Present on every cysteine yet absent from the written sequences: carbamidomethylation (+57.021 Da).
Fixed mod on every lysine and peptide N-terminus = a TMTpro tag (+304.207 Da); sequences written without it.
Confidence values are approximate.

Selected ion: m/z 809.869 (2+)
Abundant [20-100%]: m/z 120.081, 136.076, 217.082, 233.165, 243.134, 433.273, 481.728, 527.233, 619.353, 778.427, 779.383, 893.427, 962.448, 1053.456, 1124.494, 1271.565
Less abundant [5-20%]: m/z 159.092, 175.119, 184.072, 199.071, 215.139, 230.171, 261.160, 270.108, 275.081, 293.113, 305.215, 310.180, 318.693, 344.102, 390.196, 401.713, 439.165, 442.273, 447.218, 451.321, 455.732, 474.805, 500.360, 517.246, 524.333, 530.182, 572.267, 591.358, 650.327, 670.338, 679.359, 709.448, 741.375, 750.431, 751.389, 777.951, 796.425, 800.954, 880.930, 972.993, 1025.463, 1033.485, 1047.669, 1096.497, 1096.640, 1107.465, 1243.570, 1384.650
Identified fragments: b1 at 433.273 | b2 at 619.353 | b3 at 779.383 | b4 at 893.427 | b5 at 1053.456 | b6 at 1124.494 | b7 at 1271.565 | b8 at 1384.650 | y2-H2O at 217.082 | b6-NH3 at 1107.465 | a2 at 591.358 | a3 at 751.389 | a5 at 1025.463 | a6 at 1096.497 | a7 at 1243.570 | int. LE-CO at 215.139 | int. FL-CO at 233.165 | int. LE at 243.134 | int. FL at 261.160 | int. CN at 275.081 | immonium F at 120.081 | immonium W at 159.092 | intact tag at 305.215
Proposed peptide: QWCNCAFLES 99%
PTMs: only the fixed ones | Calculated mass: 1617.7240 Da | Bonds covered: 8 of 9 | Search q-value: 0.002 | Stretches of unproven order: E9-S10

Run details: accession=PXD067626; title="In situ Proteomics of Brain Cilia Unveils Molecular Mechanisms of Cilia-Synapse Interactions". Sample source (organism): Mus musculus. Digestion protease: trypsin. How were the ions fragmented? By HCD.